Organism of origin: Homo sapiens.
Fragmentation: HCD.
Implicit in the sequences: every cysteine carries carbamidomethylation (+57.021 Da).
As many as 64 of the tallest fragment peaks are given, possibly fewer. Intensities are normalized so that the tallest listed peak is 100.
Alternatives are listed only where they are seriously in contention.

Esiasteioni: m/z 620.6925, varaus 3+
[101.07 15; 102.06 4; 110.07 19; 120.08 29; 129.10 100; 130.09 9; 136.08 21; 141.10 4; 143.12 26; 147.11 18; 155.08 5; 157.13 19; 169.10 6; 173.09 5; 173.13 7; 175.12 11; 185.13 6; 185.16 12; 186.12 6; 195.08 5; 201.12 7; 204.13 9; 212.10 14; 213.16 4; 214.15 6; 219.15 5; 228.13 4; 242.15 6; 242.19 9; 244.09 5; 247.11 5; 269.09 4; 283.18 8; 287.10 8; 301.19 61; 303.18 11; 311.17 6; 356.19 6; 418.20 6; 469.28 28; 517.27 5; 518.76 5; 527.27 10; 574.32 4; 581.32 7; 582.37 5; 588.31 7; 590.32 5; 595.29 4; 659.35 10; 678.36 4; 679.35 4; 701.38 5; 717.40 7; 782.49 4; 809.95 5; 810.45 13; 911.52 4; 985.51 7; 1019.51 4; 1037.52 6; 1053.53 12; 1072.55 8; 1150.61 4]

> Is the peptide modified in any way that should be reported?
Modifications to report: none.

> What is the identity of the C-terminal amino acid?
That is lysine (K).

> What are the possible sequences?
LKLDQTHLETVIPAPGK - 99%

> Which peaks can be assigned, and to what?
  147.11 y1
  204.13 y2
  301.19 y3
  469.28 y5
  582.37 y6
  911.52 y9
  809.95 y15++
  242.19 b2
  590.32 b10++
  129.10 y1-H2O
  130.09 y1-NH3
  186.12 y2-H2O
  283.18 y3-H2O
  101.07 immonium Q
  102.06 immonium E
  110.07 immonium H

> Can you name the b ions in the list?
b2 and b10.

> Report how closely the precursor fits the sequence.
Calculation gives m/z 620.6912, hence an error of +2.2 ppm.

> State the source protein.
DNA/RNA-binding protein KIN17 (KIN, O60870), residues 325 to 341.

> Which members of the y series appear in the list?
y1, y2, y3, y5, y6, y9 and y15.